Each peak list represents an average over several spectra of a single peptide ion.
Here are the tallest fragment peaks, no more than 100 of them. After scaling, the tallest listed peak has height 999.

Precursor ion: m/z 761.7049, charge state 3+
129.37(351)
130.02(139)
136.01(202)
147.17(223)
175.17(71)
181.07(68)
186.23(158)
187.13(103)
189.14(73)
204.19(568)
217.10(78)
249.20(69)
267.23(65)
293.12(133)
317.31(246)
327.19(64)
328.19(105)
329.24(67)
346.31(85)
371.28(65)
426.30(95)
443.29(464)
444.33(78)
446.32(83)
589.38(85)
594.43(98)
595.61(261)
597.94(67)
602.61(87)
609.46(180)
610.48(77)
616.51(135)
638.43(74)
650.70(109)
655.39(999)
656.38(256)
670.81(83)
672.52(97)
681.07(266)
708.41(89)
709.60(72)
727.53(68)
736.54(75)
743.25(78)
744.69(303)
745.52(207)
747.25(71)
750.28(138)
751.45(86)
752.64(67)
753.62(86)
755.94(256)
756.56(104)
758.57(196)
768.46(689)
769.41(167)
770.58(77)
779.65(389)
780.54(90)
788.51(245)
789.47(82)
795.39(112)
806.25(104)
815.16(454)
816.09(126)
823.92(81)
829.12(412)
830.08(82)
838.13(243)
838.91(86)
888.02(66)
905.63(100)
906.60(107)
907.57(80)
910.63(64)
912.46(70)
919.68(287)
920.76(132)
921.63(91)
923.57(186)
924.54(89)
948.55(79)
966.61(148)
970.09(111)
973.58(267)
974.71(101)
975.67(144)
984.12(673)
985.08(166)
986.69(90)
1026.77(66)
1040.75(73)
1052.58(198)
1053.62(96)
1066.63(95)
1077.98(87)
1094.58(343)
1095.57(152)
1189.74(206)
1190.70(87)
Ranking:
1) NGRDPDLPTQHEQSVYEIGK (confident, 99%)
Molecular formula: C97H151N29O35; Theoretical neutral mass: 2282.0927 Da; Intensity explained: 64%
Fragment matches: 147.17 y1+ | 186.23 y2-H2O+ | 204.19 y2+ | 317.31 y3+ | 328.19 b3+ or b6++ | 426.30 b4-NH3+ | 443.29 b4+ | 444.33 b4+ iso1 | 446.32 y4+ | 595.61 y10++ | 609.46 y5+ | 610.48 y5+ iso1 | 616.51 b11++ | 638.43 b6-NH3+ | 655.39 b6+ | 656.38 b6+ iso1 | 681.07 b12++ | 708.41 y6+ | 744.69 b13++ | 755.94 precursor-H2O+++ | 758.57 y13++ | 768.46 b7+ | 769.41 b7+ iso1 | 779.65 b14-H2O++ | 788.51 b14++ | 795.39 y7+ | 815.16 y14++ | 829.12 b15-H2O++ | 838.13 b15++ | 910.63 b16-H2O++ | 919.68 b16++ | 923.57 y8+ | 924.54 y8+ iso1 | 948.55 b9-H2O+ | 966.61 b9+ | 984.12 b17++ | 1040.75 b18++ | 1052.58 y9+ | 1053.62 y9+ iso1 | 1094.58 b10+ | 1095.57 b10+ iso1 | 1189.74 y10+ | 1190.70 y10+ iso1

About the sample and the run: Material from Zea mays was analysed. These are HCD spectra. Expect fragment mass errors of up to 0.5 m/z.